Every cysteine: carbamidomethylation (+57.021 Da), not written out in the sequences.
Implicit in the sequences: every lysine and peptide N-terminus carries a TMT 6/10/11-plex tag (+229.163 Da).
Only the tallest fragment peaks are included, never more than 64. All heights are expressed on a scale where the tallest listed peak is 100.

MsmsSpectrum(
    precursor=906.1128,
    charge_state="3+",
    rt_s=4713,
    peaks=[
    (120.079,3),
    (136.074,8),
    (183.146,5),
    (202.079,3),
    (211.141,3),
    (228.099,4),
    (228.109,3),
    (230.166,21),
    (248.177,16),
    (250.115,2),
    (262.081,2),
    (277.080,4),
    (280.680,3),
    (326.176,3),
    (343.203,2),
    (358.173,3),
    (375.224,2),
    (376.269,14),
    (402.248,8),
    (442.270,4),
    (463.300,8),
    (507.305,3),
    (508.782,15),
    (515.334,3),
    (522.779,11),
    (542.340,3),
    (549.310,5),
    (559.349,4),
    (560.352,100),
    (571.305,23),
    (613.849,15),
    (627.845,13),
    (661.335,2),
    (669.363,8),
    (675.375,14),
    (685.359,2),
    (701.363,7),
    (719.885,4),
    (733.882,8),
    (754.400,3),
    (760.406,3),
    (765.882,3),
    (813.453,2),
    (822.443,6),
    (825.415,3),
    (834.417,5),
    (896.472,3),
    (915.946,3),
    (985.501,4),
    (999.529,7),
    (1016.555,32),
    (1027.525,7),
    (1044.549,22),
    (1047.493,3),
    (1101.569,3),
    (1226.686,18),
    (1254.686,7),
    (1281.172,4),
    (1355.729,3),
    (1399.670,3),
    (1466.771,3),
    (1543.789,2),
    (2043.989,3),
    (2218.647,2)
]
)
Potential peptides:
- YREVN[Ammonia-loss]GLPIM[Oxidation]ESNYFDPSK (confidence 0.60)
Neutral mass: 2715.317 Da
What each peak is: 376.269: y1, 463.300: y2, 560.352: y3, 280.680: y3^2+, 675.375: y4, 822.443: y5, 985.501: y6, 1044.549: b7, 522.779: b7^2+, 571.305: b8^2+, 1254.686: b9, 627.845: b9^2+, 701.363: b10^2+, 765.882: b11^2+, 542.340: y3-H2O, 661.335: b3-NH3, 760.406: b4-NH3, 1027.525: b7-NH3, 1016.555: a7, 1226.686: a9, 183.146: internal-LP-CO, 202.079: internal-SN, 211.141: internal-LP, 277.080: internal-M[Oxidation]E, 358.173: internal-PIM[Oxidation], 120.079: F immonium, 136.074: Y immonium, 230.166: tag ion

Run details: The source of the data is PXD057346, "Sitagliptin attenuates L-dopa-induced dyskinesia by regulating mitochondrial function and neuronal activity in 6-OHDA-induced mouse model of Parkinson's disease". Species of origin: Mus musculus. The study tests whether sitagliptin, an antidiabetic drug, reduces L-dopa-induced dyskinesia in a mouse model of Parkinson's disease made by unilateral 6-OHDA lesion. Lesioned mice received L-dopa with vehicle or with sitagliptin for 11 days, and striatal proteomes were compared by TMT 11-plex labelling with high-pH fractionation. Sample conditions: run type: fraction series; material: striatum; mixed conditions: vehicle + L-dopa and sitagliptin + L-dopa; fraction: fraction 05. The protease here was trypsin. These are HCD spectra acquired on Orbitrap Exploris 240.